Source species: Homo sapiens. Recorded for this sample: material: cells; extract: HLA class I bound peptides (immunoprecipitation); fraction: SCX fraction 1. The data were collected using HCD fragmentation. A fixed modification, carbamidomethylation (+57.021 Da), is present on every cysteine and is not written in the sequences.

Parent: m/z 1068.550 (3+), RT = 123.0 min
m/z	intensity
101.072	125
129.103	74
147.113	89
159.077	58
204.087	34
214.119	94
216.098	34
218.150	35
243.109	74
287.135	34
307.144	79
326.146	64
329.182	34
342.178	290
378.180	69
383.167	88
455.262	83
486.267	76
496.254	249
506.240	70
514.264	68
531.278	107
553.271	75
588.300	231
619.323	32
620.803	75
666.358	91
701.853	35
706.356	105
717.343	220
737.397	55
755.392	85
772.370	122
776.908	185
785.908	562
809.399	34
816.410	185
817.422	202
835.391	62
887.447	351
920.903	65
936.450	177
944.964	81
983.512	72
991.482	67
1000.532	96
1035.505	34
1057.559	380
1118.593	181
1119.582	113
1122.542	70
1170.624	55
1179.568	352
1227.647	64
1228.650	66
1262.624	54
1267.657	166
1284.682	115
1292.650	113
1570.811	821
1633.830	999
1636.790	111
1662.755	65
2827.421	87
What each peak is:
y1 +K: 147.113
y2 +C: 307.144
y3 +A: 378.180
y4 +Q: 506.240
y5 +I: 619.323
y6 +S: 706.356
y7 +E: 835.391
y8 +T: 936.450
y9 +V: 1035.505
y10 +S: 1122.542
y11 +G: 1179.568
y12 +I: 1292.650
y15 +VNQ: 1633.830
y15++: 817.422
y1-H2O: 129.103
y10-NH3++: 553.271
y13-H2O++: 701.853
b13-H2O++: 776.908
b23-NH3++: 1284.682
internal SIQ: 329.182
internal VNQ: 342.178
internal VNQI: 455.262
imm. Q: 101.072
Top hit: [+42.0106]-AVEKKACNCLLLKVNQIGSVTESIQACK
Probability: 0.90
Modifications: acetylation on the N-terminus
Monoisotopic mass: 3202.6512 Da
Matched intensity: 38%
Neutral mass: 3202.628 Da
Stretches of unproven order: A1-K13, V14-Q16